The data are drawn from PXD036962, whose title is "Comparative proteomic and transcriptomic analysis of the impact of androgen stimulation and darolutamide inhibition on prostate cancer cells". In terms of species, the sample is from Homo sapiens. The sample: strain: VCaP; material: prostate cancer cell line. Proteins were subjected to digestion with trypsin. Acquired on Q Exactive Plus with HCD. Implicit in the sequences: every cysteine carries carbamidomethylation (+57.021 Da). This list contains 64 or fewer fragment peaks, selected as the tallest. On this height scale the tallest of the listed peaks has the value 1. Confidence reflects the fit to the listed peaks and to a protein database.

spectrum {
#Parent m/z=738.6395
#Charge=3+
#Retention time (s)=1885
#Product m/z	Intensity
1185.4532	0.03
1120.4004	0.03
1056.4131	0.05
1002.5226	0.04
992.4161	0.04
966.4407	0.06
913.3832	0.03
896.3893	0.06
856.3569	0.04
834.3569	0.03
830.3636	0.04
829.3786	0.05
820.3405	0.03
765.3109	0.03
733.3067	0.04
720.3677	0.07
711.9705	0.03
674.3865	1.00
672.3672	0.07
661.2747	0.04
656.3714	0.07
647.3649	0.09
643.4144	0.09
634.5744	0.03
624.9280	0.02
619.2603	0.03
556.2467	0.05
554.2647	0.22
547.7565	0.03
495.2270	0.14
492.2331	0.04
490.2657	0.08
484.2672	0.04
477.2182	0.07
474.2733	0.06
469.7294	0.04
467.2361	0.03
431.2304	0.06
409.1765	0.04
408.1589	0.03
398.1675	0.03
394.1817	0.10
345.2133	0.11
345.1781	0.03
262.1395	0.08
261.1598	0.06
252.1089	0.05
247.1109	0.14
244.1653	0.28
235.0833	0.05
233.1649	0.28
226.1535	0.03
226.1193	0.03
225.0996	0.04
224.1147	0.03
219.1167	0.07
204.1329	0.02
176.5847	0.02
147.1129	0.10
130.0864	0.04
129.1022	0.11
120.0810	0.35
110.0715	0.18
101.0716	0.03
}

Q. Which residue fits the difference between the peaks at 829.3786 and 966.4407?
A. Difference 137.0621, in line with histidine (H) (residue mass 137.0589).

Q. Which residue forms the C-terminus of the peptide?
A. That is lysine (K).

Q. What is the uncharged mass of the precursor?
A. Taking the proton mass 1.00728 off the m/z and then multiplying by 3 gives 2212.897 Da.

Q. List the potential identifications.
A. {"FLNHSTEHQCM[+15.9949]QEFM[+15.9949]DK": "confident"}

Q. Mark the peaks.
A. 147.11 (y1), 262.14 (y2), 409.18 (y3), 556.25 (y4), 1120.40 (y8), 261.16 (b2), 829.38 (b7), 966.44 (b8), 547.76 (b9^2), 765.31 (b12^2), 129.10 (y1-18), 130.09 (y1-17), 345.18 (y3-64), 398.17 (y6-18^2), 1056.41 (y8-64), 495.23 (b4-17), 619.26 (b10-17^2), 233.16 (a2), 101.07 (immonium Q), 110.07 (immonium H), 120.08 (immonium F)

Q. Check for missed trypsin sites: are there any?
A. No site was missed.

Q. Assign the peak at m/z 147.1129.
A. Peak at m/z 147.1129, assigned y1: the last residue (K), charge 1+.